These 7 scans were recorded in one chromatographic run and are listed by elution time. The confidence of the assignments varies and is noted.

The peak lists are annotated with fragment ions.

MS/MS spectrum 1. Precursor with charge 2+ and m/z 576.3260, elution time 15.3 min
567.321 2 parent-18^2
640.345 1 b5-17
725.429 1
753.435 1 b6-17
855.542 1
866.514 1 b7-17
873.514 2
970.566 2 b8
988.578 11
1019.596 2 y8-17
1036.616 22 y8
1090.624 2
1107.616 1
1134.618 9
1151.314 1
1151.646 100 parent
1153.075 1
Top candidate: DTRRKILSY (prob. 90%)
Calculated mass: 1150.6459 Da | Bond coverage: 2 of 8 | Taxon: Homo sapiens | Order not shown by the fragments: T2-S8

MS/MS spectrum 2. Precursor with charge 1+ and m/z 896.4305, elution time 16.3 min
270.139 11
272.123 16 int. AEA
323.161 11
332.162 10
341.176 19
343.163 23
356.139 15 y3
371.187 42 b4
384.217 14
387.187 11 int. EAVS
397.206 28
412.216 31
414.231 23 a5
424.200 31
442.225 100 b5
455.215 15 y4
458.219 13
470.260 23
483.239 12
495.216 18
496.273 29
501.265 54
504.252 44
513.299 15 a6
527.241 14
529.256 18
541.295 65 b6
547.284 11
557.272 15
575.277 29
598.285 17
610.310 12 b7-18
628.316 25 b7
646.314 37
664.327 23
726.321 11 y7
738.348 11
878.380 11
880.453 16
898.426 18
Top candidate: AVAEAVSSY (prob. 70%); GLEAASVYS (prob. 15%); NLDVVSSY (prob. 10%)
Different peptides fit this precursor.

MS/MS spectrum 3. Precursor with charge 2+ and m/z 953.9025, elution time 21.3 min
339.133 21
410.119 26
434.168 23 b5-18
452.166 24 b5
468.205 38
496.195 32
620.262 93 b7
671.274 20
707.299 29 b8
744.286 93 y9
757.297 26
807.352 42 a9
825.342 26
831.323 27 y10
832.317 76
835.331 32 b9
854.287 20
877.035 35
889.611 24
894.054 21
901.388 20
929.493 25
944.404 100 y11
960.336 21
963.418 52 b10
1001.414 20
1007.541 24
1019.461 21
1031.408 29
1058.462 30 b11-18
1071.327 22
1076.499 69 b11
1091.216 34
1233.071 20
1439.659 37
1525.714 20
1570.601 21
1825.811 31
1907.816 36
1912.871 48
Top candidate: SSYGGPASQQLSGGYGGGYGG (prob. 90%)
Calculated mass: 1905.8129 Da | Bond coverage: 7 of 20 | Order not shown by the fragments: S1-G5, P6-A7, G13-G21

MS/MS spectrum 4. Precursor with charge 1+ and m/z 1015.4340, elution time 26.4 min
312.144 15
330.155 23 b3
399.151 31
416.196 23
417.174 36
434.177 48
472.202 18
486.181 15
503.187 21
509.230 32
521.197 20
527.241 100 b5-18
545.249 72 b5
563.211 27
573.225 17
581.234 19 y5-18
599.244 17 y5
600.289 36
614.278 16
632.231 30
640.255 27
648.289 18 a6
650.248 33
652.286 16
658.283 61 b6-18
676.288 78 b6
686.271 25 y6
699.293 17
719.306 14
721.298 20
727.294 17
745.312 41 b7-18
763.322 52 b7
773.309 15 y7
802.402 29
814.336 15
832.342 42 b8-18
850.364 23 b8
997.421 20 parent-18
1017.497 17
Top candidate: ELSSQMSSF (prob. 99%)
Calculated mass: 1014.4328 Da | Bond coverage: 7 of 8 | Taxon: Homo sapiens | Order not shown by the fragments: E1-L2

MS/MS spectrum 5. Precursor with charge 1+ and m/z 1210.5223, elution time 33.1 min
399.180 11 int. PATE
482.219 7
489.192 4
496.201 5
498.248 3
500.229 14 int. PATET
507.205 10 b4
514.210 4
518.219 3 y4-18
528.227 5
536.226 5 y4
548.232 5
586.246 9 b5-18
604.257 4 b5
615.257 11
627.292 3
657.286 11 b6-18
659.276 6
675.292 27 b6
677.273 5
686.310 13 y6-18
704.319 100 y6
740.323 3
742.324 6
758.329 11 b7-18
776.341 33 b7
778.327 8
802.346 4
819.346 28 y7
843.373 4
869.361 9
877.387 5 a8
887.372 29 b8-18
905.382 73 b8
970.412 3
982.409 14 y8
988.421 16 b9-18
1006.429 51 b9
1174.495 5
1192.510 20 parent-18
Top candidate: EVYDPATETW (prob. 99%)
Calculated mass: 1209.5190 Da | Bond coverage: 8 of 9 | Taxon: Homo sapiens | Order not shown by the fragments: E1-V2

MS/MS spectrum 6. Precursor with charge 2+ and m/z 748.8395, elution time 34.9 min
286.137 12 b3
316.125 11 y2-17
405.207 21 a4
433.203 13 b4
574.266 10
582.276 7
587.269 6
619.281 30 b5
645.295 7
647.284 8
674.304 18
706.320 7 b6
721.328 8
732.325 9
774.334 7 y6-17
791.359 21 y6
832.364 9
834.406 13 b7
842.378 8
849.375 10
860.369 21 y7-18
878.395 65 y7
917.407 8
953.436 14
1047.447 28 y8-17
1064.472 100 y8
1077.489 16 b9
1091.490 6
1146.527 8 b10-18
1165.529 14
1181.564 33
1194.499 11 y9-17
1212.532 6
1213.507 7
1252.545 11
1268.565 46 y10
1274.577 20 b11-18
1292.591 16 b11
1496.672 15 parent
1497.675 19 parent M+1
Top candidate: VEGFWSKDQSQW (prob. 99%)
Calculated mass: 1495.6732 Da | Bond coverage: 8 of 11 | Taxon: Homo sapiens | Order not shown by the fragments: V1-E2, D8-Q9, S10-Q11

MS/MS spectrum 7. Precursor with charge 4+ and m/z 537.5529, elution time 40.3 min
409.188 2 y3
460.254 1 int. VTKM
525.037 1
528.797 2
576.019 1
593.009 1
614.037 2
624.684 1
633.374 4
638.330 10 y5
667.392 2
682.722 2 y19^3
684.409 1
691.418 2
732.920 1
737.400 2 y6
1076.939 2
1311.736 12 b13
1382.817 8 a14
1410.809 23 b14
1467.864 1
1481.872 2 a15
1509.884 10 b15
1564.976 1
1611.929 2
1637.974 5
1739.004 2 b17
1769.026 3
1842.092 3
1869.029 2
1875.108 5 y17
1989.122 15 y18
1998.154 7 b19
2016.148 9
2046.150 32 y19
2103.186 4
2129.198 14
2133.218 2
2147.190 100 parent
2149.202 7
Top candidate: TGNVSIRGRILSGVVTKMKM (prob. 90%)
Calculated mass: 2146.2078 Da | Bond coverage: 8 of 19 | Taxon: Homo sapiens | Order not shown by the fragments: V4-G13, T16-K17, M18-K19

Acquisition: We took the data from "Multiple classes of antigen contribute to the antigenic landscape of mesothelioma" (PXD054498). The sample comes from Homo sapiens. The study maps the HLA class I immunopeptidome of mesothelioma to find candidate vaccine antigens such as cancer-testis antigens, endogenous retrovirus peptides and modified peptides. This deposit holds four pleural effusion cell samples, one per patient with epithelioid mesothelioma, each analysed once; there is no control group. Sample conditions: material: pleural effusion cells; clinical group: epithelioid malignant pleural mesothelioma; extract: HLA class I peptides (W6/32 immunoprecipitation). The peptides went into the measurement without being digested by a protease. Acquired on Bruker Daltonics timsTOF series.